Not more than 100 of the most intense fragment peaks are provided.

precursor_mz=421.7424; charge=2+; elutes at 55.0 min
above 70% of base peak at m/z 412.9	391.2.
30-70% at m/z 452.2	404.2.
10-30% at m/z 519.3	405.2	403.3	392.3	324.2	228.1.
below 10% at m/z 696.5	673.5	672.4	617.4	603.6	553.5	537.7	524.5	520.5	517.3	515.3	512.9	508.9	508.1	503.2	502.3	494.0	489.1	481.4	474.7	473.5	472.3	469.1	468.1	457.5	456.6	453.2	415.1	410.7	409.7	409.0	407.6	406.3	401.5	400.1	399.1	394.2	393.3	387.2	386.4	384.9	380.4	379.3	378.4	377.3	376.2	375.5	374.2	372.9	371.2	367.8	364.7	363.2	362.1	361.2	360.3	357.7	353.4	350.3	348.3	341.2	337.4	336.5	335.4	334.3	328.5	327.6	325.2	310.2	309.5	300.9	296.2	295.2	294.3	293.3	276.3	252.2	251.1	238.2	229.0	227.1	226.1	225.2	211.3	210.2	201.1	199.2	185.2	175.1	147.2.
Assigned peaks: {"y3 +PFK": 391.2, "y4 +Q": 519.3, "b3 +(-17.03)-QIV": 324.2, "b4 +Q": 452.2, "a3": 296.2, "prec-H2O 2+": 412.9, "y3 iso1": 392.3, "b4 iso1": 453.2}
Top candidate: (-17.03)-QIVQPFK, 0.45; else (-17.03)-QLVQPFK, 0.45
The sequence fits with Ile and with Leu.
Neutral mass: 841.470 Da

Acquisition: Organism of origin: Clostridioides difficile 050-P50-2011. Cells lysed by sonication in urea/thiourea/CHAPS buffer, acetone precipitation, SDS-PAGE with lanes cut into 10 slices, in-gel trypsin digestion; nanoLC (self-packed C18, 80 min acetic acid/acetonitrile gradient) on an Orbitrap Elite. The sample: material: cells (cytoplasmic proteome); genotype: wild type; treatment: low iron; dose: 0.2 µM iron; time: exponential growth phase; medium: Clostridium difficile minimal medium (CDMM). enzyme=trypsin. Precursors were fragmented using CID; instrument: LTQ Orbitrap Elite. MS2 resolution: low (0.5 m/z tolerance).